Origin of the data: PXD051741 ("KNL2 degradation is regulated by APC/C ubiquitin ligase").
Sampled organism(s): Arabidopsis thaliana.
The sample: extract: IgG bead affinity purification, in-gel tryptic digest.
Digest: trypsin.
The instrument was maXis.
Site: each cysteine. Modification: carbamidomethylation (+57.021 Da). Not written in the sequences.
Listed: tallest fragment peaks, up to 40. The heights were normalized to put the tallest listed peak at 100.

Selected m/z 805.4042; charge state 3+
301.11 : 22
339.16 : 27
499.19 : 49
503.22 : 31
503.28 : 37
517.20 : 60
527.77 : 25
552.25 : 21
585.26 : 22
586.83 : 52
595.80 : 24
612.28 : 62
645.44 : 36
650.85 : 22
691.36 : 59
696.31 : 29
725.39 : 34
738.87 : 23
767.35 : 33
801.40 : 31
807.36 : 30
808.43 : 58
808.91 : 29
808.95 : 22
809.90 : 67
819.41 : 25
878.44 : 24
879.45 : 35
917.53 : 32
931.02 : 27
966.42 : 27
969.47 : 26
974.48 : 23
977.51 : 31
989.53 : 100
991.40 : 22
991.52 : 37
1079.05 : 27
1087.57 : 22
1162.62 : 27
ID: EVWPNLEADTSPSALLSTLQDK
Certainty: 60%
Next best: none close
Measured neutral mass: 2413.191 Da
Annotated peaks:
503.28 → y4
586.83 → y11 2+
691.36 → y6
917.53 → y8
991.52 → y19-H2O 2+